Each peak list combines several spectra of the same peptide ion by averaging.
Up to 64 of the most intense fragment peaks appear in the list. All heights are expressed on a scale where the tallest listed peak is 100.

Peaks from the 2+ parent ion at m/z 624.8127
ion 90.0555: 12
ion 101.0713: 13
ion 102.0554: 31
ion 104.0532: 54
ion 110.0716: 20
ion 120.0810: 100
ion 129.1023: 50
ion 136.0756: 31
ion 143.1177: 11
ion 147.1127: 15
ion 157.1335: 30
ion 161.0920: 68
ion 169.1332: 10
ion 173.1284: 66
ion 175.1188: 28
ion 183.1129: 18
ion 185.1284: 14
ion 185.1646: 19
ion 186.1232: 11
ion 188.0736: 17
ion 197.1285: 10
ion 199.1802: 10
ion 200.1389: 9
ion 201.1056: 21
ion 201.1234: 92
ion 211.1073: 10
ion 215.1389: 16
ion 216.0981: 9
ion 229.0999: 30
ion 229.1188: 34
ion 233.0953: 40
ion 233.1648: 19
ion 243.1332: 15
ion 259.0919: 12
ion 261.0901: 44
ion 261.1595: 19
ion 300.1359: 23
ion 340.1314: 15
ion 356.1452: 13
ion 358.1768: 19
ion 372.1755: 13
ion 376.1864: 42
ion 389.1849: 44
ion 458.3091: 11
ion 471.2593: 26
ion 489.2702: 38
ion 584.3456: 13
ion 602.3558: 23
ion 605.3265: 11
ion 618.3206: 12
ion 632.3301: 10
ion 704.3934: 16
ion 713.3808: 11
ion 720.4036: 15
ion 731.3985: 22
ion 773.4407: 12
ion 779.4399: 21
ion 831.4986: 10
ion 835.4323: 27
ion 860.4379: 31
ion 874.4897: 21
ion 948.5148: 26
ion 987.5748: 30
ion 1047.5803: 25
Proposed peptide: EVFLIEEPMAA, probability 0.99
Calculated monoisotopic mass: 1247.6108 Da
Backbone bonds with an ion: 8 of 10
From protein: Cell shape-determining protein MreB (mreB, P0A9X4)
Protein positions: 137-147
Protein's organism: Escherichia coli
Order not fixed by the main ion series: E1-V2, P8-M9
Interpreted peaks:
y1	90.06
a1	102.06
imm M	104.05
imm F	120.08
y2	161.09
int(PM-28)	201.11
a2	201.12
b2-18	211.11
int(IE-28)	215.14
int(PM)	229.10
b2	229.12
int(FL-28)	233.16
int(IE)	243.13
int(EE)	259.09
int(FL)	261.16
int(PMA)	300.14
int(EEP)	356.15
b3-18	358.18
int(IEE)	372.18
b3	376.19
y4	389.18
b4-18	471.26
b4	489.27
b5-18	584.35
b5	602.36
b6-18	713.38
b6	731.40
b7	860.44

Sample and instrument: The sample was obtained from Escherichia coli. Fragmentation method: HCD.